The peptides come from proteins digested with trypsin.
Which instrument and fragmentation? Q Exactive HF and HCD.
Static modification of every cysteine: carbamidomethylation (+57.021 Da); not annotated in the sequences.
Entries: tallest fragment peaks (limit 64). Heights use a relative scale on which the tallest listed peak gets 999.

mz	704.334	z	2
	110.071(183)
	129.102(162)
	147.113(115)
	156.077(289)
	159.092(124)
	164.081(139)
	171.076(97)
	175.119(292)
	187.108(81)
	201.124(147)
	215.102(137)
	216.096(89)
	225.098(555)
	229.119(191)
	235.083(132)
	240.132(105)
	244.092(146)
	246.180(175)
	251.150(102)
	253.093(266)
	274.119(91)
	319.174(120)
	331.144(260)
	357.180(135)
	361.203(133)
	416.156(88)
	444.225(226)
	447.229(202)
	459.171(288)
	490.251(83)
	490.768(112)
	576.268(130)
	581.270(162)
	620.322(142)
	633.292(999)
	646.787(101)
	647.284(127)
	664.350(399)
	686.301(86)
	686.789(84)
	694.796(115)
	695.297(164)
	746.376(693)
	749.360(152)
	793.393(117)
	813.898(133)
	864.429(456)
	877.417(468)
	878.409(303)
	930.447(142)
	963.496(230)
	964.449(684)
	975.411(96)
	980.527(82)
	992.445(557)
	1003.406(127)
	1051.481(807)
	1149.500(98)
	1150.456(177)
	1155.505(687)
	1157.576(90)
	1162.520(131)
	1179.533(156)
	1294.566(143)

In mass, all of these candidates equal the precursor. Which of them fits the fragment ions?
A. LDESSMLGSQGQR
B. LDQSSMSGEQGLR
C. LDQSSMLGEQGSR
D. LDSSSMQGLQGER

Option C: LDQSSMLGEQGSR. Ion types: b and y; matched: 4 for A, 9 for B, 13 for C and 4 for D.

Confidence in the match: near certain
Fragment matches: 175.119 -> y1, 201.124 -> a2, 229.119 -> b2, 319.174 -> y3, 357.180 -> b3, 447.229 -> y4, 576.268 -> y5, 581.270 -> y11-H2O^2+, 633.292 -> y6, 746.376 -> y7, 877.417 -> y8, 964.449 -> y9, 1051.481 -> y10, 1162.520 -> y11-NH3, 1179.533 -> y11, 1294.566 -> y12